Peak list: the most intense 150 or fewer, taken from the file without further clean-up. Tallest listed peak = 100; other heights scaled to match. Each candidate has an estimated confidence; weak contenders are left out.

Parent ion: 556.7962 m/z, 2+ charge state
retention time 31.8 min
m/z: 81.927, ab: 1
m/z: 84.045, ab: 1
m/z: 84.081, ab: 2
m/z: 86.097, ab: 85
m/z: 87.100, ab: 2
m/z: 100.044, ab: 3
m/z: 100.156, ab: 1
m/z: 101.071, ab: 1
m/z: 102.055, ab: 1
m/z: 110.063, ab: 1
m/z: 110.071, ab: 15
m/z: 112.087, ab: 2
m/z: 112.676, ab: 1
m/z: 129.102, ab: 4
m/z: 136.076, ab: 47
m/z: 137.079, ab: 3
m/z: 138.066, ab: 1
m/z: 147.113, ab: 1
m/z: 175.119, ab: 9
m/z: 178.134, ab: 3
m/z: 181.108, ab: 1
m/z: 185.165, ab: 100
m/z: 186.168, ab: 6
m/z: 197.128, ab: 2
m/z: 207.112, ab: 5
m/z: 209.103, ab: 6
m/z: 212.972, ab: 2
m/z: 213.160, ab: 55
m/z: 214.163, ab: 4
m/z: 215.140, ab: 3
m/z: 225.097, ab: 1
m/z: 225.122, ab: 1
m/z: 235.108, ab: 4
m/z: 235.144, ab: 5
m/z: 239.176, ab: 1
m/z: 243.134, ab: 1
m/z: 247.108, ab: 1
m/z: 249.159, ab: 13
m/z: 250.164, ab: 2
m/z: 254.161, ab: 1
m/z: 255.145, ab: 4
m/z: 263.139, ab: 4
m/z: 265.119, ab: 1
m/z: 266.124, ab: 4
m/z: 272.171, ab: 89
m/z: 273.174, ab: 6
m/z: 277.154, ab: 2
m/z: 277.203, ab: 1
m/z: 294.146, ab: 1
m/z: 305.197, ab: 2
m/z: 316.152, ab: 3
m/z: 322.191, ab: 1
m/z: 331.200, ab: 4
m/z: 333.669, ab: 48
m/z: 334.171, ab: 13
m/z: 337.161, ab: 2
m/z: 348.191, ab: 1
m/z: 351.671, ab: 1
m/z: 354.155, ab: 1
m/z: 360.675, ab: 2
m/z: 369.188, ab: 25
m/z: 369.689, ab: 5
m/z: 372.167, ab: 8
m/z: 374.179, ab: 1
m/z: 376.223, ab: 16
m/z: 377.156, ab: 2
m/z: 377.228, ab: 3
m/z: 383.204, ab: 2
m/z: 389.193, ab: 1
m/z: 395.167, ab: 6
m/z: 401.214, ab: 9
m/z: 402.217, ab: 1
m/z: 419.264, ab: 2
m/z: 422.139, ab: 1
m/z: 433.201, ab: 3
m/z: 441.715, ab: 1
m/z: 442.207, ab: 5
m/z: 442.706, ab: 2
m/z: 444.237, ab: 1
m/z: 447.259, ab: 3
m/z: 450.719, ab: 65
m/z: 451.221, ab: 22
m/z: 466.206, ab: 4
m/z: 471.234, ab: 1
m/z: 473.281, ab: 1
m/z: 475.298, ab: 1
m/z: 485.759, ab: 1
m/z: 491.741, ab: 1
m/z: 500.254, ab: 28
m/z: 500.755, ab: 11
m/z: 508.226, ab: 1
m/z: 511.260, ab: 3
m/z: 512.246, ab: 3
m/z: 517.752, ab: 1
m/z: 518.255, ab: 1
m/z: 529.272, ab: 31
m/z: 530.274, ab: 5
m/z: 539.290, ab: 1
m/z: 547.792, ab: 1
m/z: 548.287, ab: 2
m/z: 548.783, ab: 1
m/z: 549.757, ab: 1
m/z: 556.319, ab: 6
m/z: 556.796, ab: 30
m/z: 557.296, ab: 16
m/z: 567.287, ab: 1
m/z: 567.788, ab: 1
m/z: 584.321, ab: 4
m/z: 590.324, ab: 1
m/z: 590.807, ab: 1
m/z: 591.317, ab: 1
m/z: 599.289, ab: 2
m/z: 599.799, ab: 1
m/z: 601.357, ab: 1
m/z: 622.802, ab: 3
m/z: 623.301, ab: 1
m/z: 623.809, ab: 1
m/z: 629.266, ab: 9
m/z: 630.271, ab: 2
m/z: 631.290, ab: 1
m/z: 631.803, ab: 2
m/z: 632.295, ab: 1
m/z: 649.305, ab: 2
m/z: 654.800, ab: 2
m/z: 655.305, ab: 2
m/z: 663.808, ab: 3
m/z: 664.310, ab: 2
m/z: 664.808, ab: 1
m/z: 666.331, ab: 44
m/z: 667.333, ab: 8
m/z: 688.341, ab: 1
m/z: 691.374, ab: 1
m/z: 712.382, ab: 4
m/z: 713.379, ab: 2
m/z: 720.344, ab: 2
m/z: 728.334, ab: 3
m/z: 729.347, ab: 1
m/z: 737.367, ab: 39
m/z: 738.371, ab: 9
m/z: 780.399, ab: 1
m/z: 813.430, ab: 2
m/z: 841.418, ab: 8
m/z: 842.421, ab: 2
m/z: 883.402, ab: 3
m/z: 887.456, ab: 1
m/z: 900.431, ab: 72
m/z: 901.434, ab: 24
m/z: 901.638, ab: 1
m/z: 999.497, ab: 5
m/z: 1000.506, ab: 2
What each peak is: 185.165 a2; 272.171 y2; 86.097 imm. L/I; 900.431 y7; 450.719 y7++; 213.160 b2; 333.669 y5++; 136.076 imm. Y; 666.331 y5; 737.367 y6; 529.272 y4; 556.796 p++; 500.254 y8++; 369.188 y6++; 901.434 y7 M+1; 451.221 y7++ M+1; 557.296 p++ M+1; 376.223 b3; 110.071 imm. H; 334.171 y5++ M+1; 500.755 y8++ M+1; 738.371 y6 M+1; 401.214 y3; 175.119 y1; 667.333 y5 M+1; 372.167 YAH internal; 841.418 b7; 273.174 y2 M+1; 395.167 HQE internal; 186.168 a2 M+1; 209.103 AH internal; 207.112 YA-CO internal; 369.689 y6++ M+1; 999.497 y8; 530.274 y4 M+1; 235.144 VY-CO internal; 442.207 y7-NH3++; 266.124 HQ internal; 263.139 VY internal; 214.163 b2 M+1; 235.108 YA internal; 466.206 AHQE internal; 255.145 y2-NH3; 712.382 b6; 584.321 b5; 137.079 imm. Y M+1; 447.259 b4; 512.246 y4-NH3; 377.228 b3 M+1; 883.402 y7-NH3; 511.260 y4-H2O; 842.421 b7 M+1; 87.100 imm. L/I M+1; 548.287 p-NH3++; 720.344 y6-NH3; 337.161 AHQ internal; 1000.506 y8 M+1; 713.379 b6 M+1; 649.305 y5-NH3; 383.204 y3-H2O; 360.675 y6-NH3++; 419.264 a4; 112.087 imm. R-NH3; 377.156 HQE-H2O internal; 442.706 y7-NH3++ M+1; 813.430 a7; 471.234 VYAH internal; 102.055 imm. E; 181.108 AH-CO internal; 101.071 imm. Q; 491.741 y8-NH3++; 254.161 y2-H2O; 441.715 y7-H2O++; 84.045 imm. E-H2O; 547.792 p-H2O++; 402.217 y3 M+1
Candidates, best first:
  IVYAHQEPR	99%
Mods: none; Calculated mass: 1111.5774 Da; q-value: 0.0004; Taxon: Bos taurus; Stretches of unproven order: none

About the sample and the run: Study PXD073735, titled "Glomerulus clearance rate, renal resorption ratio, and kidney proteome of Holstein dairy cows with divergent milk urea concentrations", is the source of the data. This sample is of Bos taurus origin. The sample: strain: German Holstein; material: kidney cortex and medulla; medium: total mixed ration, 15% crude protein. Digested with trypsin. The instrument used was Q Exactive HF.